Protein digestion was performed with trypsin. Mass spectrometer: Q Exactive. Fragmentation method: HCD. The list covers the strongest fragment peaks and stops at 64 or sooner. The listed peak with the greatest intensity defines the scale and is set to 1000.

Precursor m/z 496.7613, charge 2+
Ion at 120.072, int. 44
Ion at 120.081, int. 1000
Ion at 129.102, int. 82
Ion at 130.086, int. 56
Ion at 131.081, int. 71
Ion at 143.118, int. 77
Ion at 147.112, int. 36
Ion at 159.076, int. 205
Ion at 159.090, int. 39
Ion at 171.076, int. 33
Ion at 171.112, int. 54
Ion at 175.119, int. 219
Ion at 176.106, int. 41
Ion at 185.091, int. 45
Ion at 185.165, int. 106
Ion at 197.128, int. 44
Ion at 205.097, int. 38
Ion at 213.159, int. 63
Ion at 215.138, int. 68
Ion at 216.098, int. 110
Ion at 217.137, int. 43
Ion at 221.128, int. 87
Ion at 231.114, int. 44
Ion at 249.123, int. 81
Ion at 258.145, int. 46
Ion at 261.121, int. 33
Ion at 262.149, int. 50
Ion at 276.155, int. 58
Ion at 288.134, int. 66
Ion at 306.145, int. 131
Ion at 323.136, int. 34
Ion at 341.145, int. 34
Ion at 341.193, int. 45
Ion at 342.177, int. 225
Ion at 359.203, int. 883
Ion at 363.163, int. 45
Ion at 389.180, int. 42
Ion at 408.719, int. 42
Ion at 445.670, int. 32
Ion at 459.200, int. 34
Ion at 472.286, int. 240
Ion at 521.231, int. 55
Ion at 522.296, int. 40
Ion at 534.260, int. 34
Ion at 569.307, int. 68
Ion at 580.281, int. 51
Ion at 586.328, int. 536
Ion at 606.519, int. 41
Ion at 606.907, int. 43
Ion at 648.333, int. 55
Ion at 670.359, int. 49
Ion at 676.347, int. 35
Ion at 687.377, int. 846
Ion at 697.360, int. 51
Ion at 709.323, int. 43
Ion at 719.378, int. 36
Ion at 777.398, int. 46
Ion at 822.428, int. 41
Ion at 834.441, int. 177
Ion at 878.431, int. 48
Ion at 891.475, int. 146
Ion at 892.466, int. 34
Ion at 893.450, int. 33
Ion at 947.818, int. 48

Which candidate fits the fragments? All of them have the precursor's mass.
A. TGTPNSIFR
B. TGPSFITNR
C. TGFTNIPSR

Best fit: C
The b and y ions that match come to 5 for A, 4 for B and 11 for C.

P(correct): 0.99
Fragment ions: 120.081 (immonium F); 131.081 (a2); 159.076 (b2); 175.119 (y1); 185.091 (internal PS); 205.097 (internal GF); 216.098 (internal TN); 221.128 (internal FT-CO); 231.114 (internal FT-H2O); 249.123 (internal FT); 262.149 (y2); 288.134 (b3-H2O); 306.145 (b3); 341.193 (y3-H2O); 342.177 (y3-NH3); 359.203 (y3); 363.163 (internal FTN); 389.180 (b4-H2O); 408.719 (y7-H2O++); 472.286 (y4); 521.231 (b5); 569.307 (y5-NH3); 586.328 (y5); 670.359 (y6-NH3); 687.377 (y6); 834.441 (y7); 891.475 (y8)